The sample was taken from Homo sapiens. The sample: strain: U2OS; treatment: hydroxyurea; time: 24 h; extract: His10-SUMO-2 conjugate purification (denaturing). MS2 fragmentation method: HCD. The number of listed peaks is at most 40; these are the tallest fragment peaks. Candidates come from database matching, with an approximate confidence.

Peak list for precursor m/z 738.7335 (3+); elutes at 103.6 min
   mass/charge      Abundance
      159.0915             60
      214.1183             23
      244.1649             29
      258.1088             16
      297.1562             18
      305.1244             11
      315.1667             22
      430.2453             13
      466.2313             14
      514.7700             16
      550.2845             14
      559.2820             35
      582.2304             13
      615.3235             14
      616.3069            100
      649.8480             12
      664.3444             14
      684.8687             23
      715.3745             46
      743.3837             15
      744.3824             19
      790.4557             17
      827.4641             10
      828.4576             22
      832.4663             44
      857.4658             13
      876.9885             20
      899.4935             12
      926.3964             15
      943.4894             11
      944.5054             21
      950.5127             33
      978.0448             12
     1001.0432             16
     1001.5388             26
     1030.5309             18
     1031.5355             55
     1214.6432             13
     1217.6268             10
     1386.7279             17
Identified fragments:
  559.2820 y(6)
  616.3069 y(7)
  715.3745 y(8)
  828.4576 y(9)
  899.4935 y(10)
  950.5127 y(19)(2+)
  1001.0432 y(20)(2+)
  214.1183 b(2)
  315.1667 b(3)
  832.4663 b(7)
  1214.6432 b(11)
  1386.7279 b(13)
  876.9885 b(17)(2+)
  297.1562 b(3)-18
  649.8480 b(12)-17(2+)
  684.8687 b(13)-18(2+)
  1001.5388 y(20)(2+)+i
Hits: {"[+43.0058]-GLTFTLRPGEVTALVGPNGSGK": "fairly confident"}
Share of listed intensity explained: 53% | Bond coverage: 10 of 21 | Precursor neutral mass: 2213.179 Da | Residues the ladder does not order: G1-L2, F4-R7, P8-V11, N18-K22